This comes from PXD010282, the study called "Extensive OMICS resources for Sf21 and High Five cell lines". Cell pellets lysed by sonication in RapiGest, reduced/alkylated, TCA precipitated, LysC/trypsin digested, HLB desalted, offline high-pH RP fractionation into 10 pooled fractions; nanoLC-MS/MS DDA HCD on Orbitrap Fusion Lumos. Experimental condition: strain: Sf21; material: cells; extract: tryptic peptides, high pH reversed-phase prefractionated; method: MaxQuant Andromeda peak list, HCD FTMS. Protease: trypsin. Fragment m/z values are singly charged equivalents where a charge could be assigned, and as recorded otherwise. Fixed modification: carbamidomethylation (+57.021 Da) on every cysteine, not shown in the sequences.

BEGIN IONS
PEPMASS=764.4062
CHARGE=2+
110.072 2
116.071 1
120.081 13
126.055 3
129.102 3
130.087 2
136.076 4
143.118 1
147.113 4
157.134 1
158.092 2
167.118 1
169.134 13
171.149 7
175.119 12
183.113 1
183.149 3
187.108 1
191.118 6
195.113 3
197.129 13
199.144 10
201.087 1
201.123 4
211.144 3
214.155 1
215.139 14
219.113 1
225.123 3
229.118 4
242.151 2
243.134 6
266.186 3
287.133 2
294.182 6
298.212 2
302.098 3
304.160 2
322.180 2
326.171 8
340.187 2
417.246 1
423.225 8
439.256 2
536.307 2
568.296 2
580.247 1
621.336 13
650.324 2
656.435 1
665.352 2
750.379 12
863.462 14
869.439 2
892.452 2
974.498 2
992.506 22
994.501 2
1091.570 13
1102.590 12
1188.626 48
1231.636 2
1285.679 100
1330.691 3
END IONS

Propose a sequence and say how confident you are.
ELPPVEIEGFLER 99%

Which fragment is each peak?
y(1) (175.119), y(2) (304.160), y(3) (417.246), y(5) (621.336), y(6) (750.379), y(7) (863.462), y(8) (992.506), y(9) (1091.570), y(10) (1188.626), y(11) (1285.679), b(2) (243.134), b(3) (340.187), b(5) (536.307), b(6) (665.352), y(1)-NH3 (158.092), y(2)-NH3 (287.133), y(8)-H2O (974.498), b(2)-H2O (225.123), a(2) (215.139), int. PP-CO (167.118), int. PV-CO (169.134), int. LP-CO (183.149), int. PP (195.113), int. PV (197.129), int. VE-CO (201.123), int. LP (211.144), int. VE (229.118), int. PPV (294.182), int. PVE (326.171), int. PPVE (423.225), int. PVEI (439.256), int. PVEIE (568.296), Imm-F (120.081)

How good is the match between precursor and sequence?
Expected m/z 764.4063; deviation -0.1 ppm.

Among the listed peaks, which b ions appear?
b2, b3, b5 and b6.

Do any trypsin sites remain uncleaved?
Zero missed sites.

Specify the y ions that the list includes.
y1, y2, y3, y5, y6, y7, y8, y9, y10 and y11.